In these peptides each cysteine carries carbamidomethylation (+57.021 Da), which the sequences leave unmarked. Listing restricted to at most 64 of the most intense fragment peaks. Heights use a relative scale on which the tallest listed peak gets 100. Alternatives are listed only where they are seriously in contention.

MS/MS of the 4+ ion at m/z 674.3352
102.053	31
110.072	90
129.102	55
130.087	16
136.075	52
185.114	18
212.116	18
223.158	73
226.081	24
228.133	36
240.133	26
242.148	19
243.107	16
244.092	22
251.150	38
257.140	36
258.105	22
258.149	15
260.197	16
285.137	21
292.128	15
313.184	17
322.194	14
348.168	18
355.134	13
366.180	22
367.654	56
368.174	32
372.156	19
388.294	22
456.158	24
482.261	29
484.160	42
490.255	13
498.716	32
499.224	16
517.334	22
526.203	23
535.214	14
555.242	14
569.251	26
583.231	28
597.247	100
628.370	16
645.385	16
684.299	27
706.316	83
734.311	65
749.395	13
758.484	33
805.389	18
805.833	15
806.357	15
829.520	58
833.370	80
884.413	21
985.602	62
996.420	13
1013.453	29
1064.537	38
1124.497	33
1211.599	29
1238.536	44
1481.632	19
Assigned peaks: 260.197 (y2), 388.294 (y3), 517.334 (y4), 645.385 (y5), 758.484 (y6), 829.520 (y7), 985.602 (y9), 251.150 (b2), 366.180 (b3), 526.203 (b4), 597.247 (b5), 734.311 (b6), 367.654 (b6 2+), 833.370 (b7), 996.420 (b8), 498.716 (b8 2+), 1124.497 (b9), 1238.536 (b10), 684.299 (b11 2+), 1481.632 (b12), 805.833 (b13 2+), 129.102 (y1-H2O), 130.087 (y1-NH3), 628.370 (y5-NH3), 348.168 (b3-H2O), 223.158 (a2), 569.251 (a5), 226.081 (int. NE-H2O), 228.133 (int. GVA), 242.148 (int. LQ), 243.107 (int. QN), 244.092 (int. NE), 292.128 (int. YQ), 313.184 (int. ALQ), 484.160 (int. DCAH), 535.214 (int. YQNE), 102.053 (immonium E), 110.072 (immonium H), 136.075 (immonium Y)
Plausible peptides:
1) HIDCAHVYQNENEVGVALQEKLK, 99%
Error: -4.2 ppm
Explained intensity: 70%
Cleavages seen: 19 of 22
Protein match: Aldo-keto reductase family 1 member B1 (AKR1B1, P15122)
Position in protein: 42-64
Residues whose order the peaks leave open: H1-I2, G15-V16, L22-K23

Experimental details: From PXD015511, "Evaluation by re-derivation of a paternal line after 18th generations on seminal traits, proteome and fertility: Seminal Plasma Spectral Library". Species: Oryctolagus cuniculus. Experimental condition: strain: paternal line R; material: seminal plasma; extract: 1D SDS-PAGE gel slices, in-gel trypsin digest. Enzyme: trypsin. Data were collected on TripleTOF 5600.